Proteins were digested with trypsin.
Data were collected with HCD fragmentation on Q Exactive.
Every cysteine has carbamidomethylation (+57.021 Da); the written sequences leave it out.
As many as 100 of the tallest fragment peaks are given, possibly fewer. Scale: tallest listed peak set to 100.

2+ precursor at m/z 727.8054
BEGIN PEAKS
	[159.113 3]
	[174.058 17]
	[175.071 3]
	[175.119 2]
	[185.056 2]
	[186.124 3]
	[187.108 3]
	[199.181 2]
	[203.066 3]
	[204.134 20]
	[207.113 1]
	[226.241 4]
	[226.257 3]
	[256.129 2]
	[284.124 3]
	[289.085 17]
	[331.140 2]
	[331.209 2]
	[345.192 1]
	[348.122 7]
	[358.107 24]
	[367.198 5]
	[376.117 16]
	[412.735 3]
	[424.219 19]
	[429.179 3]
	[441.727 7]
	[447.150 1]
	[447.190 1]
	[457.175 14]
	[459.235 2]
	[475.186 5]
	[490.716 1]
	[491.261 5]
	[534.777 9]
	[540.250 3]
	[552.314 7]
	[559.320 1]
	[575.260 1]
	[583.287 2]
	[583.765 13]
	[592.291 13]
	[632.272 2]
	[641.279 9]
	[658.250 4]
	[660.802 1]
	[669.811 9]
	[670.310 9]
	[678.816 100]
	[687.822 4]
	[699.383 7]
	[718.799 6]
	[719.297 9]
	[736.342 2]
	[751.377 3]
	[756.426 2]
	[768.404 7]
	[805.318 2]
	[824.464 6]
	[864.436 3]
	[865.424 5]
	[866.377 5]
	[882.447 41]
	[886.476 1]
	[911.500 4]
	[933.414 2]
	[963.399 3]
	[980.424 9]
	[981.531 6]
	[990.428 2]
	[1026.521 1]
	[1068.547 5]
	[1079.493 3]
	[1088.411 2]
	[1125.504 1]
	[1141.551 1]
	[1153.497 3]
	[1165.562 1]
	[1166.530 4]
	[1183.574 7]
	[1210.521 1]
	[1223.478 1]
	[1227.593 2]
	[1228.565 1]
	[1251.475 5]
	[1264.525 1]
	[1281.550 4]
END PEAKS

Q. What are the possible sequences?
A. [Acetyl]-MDSVNS[Phospho]FKGYGK
Match confidence: 99%

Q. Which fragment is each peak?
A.
* 204.134 = y2
* 367.198 = y3
* 424.219 = y4
* 552.314 = y5
* 699.383 = y6
* 866.377 = y7
* 980.424 = y8
* 490.716 = y8 2+
* 1079.493 = y9
* 540.250 = y9 2+
* 1166.530 = y10
* 583.765 = y10 2+
* 1281.550 = y11
* 641.279 = y11 2+
* 174.058 = b1
* 289.085 = b2
* 376.117 = b3
* 475.186 = b4
* 1088.411 = b9
* 1251.475 = b10
* 186.124 = y2-H2O
* 187.108 = y2-NH3
* 768.404 = y7-H3PO4
* 882.447 = y8-H3PO4
* 963.399 = y8-NH3
* 441.727 = y8-H3PO4 2+
* 491.261 = y9-H3PO4 2+
* 1068.547 = y10-H3PO4
* 534.777 = y10-H3PO4 2+
* 1183.574 = y11-H3PO4
* 1264.525 = y11-NH3
* 592.291 = y11-H3PO4 2+
* 632.272 = y11-H2O 2+
* 358.107 = b3-H2O
* 457.175 = b4-H2O
* 658.250 = b6-H3PO4
* 805.318 = b7-H3PO4
* 933.414 = b8-H3PO4
* 990.428 = b9-H3PO4
* 1153.497 = b10-H3PO4
* 1210.521 = b11-H3PO4
* 348.122 = a3
* 447.190 = a4
* 1223.478 = a10
* 678.816 = p-H3PO4 2+
* 718.799 = p-H2O 2+
* 719.297 = p-NH3 2+
* 175.071 = internal DS-CO
* 185.056 = internal DS-H2O
* 203.066 = internal DS

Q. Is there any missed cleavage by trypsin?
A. Yes; the enzyme missed 1, after K8.

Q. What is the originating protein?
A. Pectinesterase 1 (PME1, Q43867), residues 1 to 12; number of other genes with the same peptide: 1.

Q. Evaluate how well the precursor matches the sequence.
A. Referenced to the computed m/z of 727.8047, the error is +0.9 ppm.